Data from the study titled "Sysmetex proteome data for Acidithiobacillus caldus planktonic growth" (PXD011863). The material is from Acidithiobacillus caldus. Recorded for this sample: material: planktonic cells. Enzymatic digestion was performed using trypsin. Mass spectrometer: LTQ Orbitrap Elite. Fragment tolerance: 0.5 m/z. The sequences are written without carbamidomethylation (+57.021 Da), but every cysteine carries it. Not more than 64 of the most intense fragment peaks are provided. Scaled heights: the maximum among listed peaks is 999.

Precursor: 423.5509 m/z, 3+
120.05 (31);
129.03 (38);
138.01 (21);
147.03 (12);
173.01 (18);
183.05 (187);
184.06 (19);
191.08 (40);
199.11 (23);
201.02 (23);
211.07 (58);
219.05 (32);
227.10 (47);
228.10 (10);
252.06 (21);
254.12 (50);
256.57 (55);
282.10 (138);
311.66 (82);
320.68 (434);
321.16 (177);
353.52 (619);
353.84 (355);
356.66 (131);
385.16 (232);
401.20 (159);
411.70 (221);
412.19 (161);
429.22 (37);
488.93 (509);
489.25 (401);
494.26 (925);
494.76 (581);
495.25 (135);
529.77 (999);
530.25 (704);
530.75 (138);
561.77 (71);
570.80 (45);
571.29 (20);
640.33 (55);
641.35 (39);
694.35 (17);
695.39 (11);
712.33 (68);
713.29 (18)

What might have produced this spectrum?
(-17.03)-QVAFAEHAREK
Reliability: firm, 99%

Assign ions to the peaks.
529.77 is y9^2; 494.26 is y8^2; 353.52 is y9^3; 320.68 is y5^2; 385.16 is y6^2; 411.70 is y7-H2O^2; 183.05 is a2; 412.19 is b4-NH3 or y7-NH3^2; 401.20 is a4; 282.10 is b3; 311.66 is y5-H2O^2; 561.77 is b10^2; 211.07 is b2; 640.33 is y5; 254.12 is a3; 129.03 is y1-H2O; 429.22 is b4; 120.05 is immonium F

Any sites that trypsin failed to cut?
1 altogether: after R9.

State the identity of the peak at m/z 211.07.
Identity of m/z 211.07: b2 - the first 2 residues (QV), charge 1+.

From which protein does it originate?
Chaperonin GroEL (groEL, A0A1E7YW66), residues 5 to 15.